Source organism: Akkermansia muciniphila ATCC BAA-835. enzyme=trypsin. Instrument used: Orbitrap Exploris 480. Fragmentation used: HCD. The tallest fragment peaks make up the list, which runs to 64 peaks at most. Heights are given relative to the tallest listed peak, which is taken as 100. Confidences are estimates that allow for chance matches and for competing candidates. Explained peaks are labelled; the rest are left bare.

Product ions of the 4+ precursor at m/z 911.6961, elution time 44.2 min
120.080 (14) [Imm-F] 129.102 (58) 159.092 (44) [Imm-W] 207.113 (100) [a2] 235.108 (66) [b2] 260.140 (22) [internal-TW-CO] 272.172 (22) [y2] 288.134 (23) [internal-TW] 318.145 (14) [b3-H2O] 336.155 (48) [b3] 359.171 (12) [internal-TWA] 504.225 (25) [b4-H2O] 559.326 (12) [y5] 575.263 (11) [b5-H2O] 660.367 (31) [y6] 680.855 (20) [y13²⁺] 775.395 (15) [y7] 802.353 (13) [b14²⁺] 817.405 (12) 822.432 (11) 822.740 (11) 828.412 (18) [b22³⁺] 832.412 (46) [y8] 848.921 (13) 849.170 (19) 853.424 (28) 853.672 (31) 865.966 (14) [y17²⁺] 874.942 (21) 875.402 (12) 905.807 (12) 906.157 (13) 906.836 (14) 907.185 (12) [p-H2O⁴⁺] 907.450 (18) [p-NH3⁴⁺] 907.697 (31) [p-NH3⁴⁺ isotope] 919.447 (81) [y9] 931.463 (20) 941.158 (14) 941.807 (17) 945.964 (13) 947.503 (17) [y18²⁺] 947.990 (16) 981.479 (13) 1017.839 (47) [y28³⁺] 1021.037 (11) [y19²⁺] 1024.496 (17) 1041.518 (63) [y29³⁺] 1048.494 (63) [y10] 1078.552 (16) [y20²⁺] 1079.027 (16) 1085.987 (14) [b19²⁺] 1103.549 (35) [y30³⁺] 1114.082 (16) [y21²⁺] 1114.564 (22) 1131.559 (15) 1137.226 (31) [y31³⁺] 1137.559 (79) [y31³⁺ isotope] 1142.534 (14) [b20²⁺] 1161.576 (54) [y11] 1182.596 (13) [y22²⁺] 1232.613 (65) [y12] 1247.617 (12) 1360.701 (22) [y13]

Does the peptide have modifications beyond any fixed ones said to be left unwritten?
Modifications to report: none.

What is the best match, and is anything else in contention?
SFTWATEAEKEHADFYSVALKALESGDTSSLPR (99%)

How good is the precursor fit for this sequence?
Theoretical m/z = 911.6942, thus error = +2.0 ppm.

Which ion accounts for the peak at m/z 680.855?
What appears at m/z 680.855 is y13²⁺, namely the last 13 residues (KALESGDTSSLPR), charge 2+.

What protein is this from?
Rubrerythrin (Amuc_0865, B2UQG3), residues 115 to 147.

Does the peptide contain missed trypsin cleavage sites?
The missed-cleavage count is 2, with no cut after K10 and K21.